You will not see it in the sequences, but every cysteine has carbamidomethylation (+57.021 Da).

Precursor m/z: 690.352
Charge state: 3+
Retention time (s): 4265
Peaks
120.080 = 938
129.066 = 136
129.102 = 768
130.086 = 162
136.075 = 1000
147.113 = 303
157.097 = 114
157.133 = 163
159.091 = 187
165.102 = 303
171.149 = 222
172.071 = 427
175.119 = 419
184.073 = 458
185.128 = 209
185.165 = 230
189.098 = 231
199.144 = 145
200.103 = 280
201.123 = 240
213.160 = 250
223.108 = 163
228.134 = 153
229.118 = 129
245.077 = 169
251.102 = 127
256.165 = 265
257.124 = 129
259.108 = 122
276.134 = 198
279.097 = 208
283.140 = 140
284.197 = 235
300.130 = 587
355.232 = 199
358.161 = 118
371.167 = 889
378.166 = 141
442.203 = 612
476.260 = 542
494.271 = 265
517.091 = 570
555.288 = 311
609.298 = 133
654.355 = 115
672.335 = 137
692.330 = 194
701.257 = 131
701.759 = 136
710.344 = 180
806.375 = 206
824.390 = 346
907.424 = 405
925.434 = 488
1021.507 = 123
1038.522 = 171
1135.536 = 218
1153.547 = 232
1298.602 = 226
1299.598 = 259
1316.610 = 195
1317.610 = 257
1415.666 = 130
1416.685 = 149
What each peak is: y1 +R at 175.119, y4 +TFA at 494.271, y5 +D at 609.298, y6 +T at 710.344, y7 +N at 824.390, y8 +T at 925.434, y9 +I at 1038.522, y10 +D at 1153.547, y11 +Y at 1316.610, y12 +V at 1415.666, b2 +[Carbamyl]-GA at 172.071, b3 +Q at 300.130, b4 +A at 371.167, b5 +A at 442.203, b6 +I at 555.288, b7 +V at 654.355, y4-H2O at 476.260, y6-H2O at 692.330, y7-H2O at 806.375, y8-H2O at 907.424, y10-H2O at 1135.536, y11-H2O at 1298.602, AI-CO internal at 157.133, VV-CO internal at 171.149, AI internal at 185.128, IV-CO internal at 185.165, VV internal at 199.144, AQ internal at 200.103, DI-CO internal at 201.123, IV internal at 213.160, DI internal at 229.118, YD-CO internal at 251.102, AAI internal at 256.165, YD internal at 279.097, AIV internal at 284.197, AAIV internal at 355.232, VYD internal at 378.166, immonium F at 120.080, immonium Y at 136.075, y11-H2O isotope at 1299.598, y11 isotope at 1317.610
Matches:
1) [Carbamyl]-GAQAAIVVYDITNTDTFAR - very strong
Chemical formula: C90H141N25O31; Bonds covered: 15 of 18; Protein match: Ras-related protein Rab-5C (RAB5C, P51148); Residues: 93-111; Observed mass: 2068.034 Da; Order not shown by the fragments: G1-A2, T16-A18

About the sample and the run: Sample species: Homo sapiens. Sample conditions: clinical group: histologically normal; time: fetal; material: testis; extract: basic reversed-phase peptide fractionation; method: basic reversed-phase fractionation, LTQ Orbitrap Elite; fraction: 11. Proteins were subjected to digestion with trypsin. Fragmentation = HCD.